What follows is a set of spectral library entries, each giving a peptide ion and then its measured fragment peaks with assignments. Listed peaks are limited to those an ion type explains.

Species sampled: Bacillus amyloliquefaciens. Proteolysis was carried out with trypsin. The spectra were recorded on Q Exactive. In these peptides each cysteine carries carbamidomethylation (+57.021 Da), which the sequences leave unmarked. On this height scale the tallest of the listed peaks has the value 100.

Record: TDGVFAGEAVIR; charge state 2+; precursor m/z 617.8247
120.0810 <16> (imm. F), 173.0549 <2> (DG internal), 175.1185 <14> (y1), 189.0860 <13> (a2), 191.1170 <3> (FA-CO internal), 217.0818 <31> (b2), 219.1130 <3> (FA internal), 256.0928 <3> (b3-H2O)
258.1087 <4> (AGE internal), 274.1028 <60> (b3), 288.2045 <2> (y2), 345.1764 <18> (a4), 373.1716 <8> (b4), 458.3084 <12> (y4), 502.2290 <2> (b5-H2O), 587.3476 <2> (y5)
644.3716 <40> (y6), 715.4093 <51> (y7), 862.4774 <100> (y8), 961.5426 <3> (y9), 1018.5692 <15> (y10)
Estimated probability: 99%